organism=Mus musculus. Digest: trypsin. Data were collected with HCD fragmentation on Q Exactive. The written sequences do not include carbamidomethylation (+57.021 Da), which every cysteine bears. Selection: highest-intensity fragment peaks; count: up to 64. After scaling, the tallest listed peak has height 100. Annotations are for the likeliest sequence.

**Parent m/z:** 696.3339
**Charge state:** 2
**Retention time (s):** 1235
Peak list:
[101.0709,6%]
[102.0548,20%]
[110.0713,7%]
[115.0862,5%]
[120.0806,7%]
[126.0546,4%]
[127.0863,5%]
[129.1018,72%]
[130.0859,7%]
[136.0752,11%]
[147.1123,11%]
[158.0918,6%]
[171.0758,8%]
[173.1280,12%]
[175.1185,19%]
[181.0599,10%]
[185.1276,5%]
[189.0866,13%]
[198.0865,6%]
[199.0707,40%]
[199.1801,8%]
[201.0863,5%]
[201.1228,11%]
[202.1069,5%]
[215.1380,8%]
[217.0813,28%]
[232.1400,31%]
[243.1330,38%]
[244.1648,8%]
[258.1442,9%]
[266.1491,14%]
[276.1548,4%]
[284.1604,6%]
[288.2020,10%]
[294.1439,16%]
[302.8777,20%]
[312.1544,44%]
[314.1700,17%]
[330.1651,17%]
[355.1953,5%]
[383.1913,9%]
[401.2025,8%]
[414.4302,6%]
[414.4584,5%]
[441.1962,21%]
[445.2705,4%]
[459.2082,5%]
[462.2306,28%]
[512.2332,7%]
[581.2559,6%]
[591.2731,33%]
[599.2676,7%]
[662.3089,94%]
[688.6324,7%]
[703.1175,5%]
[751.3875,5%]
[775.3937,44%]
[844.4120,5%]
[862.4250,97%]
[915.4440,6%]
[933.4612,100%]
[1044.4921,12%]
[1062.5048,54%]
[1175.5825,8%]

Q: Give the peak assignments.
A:
y1	175.1185
y2	232.1400
y4	462.2306
y5	591.2731
y6	662.3089
y7	775.3937
y8	862.4250
y9	933.4612
y10	1062.5048
y11	1175.5825
b2	217.0813
b3	330.1651
b4	459.2082
y1-NH3	158.0918
y8-H2O	844.4120
y9-H2O	915.4440
y10-H2O	1044.4921
b2-H2O	199.0707
b3-H2O	312.1544
b4-H2O	441.1962
b5-H2O	512.2332
b6-H2O	599.2676
a1	102.0548
a2	189.0866
internal SL-CO	173.1280
internal LA	185.1276
internal EA	201.0863
internal SL	201.1228
internal LE-CO	215.1380
internal LE	243.1330
internal LEA	314.1700
internal SLEA	401.2025

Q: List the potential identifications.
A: Q(+0.98)SLEASLAETEGR - very strong